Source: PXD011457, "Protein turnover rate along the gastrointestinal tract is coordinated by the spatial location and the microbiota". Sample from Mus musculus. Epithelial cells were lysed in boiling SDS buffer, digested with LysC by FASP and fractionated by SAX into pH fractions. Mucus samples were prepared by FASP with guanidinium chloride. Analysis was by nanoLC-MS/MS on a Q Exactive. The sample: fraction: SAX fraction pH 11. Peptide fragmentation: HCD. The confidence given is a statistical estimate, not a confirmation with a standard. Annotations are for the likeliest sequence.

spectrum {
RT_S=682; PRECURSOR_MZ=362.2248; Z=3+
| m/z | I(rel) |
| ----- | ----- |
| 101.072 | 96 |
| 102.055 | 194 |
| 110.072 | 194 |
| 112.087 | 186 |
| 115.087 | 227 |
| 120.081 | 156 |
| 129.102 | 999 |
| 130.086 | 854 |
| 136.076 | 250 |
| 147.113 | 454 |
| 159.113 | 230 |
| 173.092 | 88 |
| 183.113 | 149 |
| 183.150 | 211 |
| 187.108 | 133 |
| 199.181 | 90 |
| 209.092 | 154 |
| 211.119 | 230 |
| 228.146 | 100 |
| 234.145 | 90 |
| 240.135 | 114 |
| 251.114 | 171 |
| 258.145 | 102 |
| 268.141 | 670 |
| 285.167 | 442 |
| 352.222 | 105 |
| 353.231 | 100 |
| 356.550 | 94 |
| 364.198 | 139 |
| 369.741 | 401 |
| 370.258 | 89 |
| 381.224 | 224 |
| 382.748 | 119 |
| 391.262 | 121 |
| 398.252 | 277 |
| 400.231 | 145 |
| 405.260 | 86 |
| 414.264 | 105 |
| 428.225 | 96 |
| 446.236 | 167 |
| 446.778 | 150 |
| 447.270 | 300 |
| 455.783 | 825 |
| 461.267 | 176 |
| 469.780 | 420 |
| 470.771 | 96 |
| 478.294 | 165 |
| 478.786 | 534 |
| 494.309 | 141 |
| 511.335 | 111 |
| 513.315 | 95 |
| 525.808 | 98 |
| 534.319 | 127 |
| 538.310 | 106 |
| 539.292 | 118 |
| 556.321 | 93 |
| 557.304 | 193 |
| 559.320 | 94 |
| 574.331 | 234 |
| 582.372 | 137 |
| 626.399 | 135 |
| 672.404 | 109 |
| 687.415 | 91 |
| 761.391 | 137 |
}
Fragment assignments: 147.113 y1, 574.331 y5, 687.415 y6, 285.167 b2, 398.252 b3, 511.335 b4, 582.372 b5, 369.741 b6++, 405.260 b7++, 469.780 b8++, 129.102 y1-H2O, 130.086 y1-NH3, 258.145 y2-H2O, 556.321 y5-H2O, 557.304 y5-NH3, 268.141 b2-NH3, 381.224 b3-NH3, 494.309 b4-NH3, 461.267 b8-NH3++, 101.072 a1, 370.258 a3, 356.550 precursor-NH3+++, 428.225 int(ARAE), 102.055 imm. E, 112.087 imm. R-NH3
Assignment: QRLLARAEK
Estimated confidence: 99%
Theoretical neutral mass: 1083.6513 Da; Precursor error: +1.2 ppm; Explained intensity: 51%; Bonds covered: 7 of 8; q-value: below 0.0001; From protein: Large ribosomal subunit protein eL8 (Rpl7a, P12970); Taxon: Mus musculus; Observed mass: 1083.653 Da; Residues the ladder does not order: Q1-R2